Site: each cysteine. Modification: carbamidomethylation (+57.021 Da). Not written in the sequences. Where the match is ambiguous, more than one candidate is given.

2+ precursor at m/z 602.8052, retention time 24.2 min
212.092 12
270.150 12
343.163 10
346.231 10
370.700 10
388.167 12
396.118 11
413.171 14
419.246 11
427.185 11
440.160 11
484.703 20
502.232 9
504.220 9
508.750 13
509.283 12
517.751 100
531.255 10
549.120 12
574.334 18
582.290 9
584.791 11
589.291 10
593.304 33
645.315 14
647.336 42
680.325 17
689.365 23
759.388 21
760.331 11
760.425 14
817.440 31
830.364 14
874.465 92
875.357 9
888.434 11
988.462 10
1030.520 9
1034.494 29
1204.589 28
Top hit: GLCGGLN[Deamidated]SNIAK - likely or GLCGGLNSN[Deamidated]IAK - long shot
The peaks do not settle the modification site.
Peak labels for the first candidate: 343.16 (int(GGLN[Deamidated])), 388.17 (b4), 508.75 (y10-H2O++), 517.75 (y10++), 647.34 (y6), 760.33 (b8), 760.43 (y7), 817.44 (y8), 874.47 (y9), 1034.49 (y10)

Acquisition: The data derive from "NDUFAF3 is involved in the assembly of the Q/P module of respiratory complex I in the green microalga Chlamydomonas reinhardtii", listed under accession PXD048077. Species sampled: Chlamydomonas reinhardtii. The proteins had been digested by trypsin. MS/MS acquired on Q Exactive.